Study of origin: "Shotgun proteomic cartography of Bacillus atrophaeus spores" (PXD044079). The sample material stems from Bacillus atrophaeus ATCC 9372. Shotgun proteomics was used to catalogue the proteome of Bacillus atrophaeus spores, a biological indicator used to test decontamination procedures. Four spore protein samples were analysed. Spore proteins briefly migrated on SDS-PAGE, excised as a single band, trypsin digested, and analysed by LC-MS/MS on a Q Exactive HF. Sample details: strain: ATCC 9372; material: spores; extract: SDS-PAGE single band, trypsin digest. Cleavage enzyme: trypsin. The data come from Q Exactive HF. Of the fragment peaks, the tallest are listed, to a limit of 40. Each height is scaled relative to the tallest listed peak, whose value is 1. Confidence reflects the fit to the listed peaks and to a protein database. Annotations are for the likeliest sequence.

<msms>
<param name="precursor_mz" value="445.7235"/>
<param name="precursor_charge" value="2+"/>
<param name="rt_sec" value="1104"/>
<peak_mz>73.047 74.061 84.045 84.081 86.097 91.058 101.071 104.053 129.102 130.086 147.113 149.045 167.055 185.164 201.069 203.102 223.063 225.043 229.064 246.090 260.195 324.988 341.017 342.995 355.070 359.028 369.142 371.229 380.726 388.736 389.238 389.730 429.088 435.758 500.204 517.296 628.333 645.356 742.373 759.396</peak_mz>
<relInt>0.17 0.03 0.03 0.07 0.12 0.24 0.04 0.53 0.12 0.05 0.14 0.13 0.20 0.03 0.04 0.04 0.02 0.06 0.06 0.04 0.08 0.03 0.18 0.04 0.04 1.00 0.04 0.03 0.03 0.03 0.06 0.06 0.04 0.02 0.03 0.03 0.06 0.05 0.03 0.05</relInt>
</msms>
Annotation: {"147.11": "y1", "260.20": "y2", "389.24": "y3", "517.30": "y4", "645.36": "y5", "759.40": "y6", "246.09": "b2", "129.10": "y1-H2O", "130.09": "y1-NH3", "371.23": "y3-H2O", "628.33": "y5-NH3", "742.37": "y6-NH3", "229.06": "b2-NH3", "84.05": "E-H2O immonium", "84.08": "K-NH3 immonium", "86.10": "L/I immonium", "101.07": "Q immonium", "104.05": "M immonium"}
Match: MNQQEIK [99%]
Modifications: none
Calculated mass: 889.4328 Da
Protein: General stress protein (BATR1942_20825, A0ABM5M4J8)
Protein positions: 1-7
Precursor neutral mass: 889.432 Da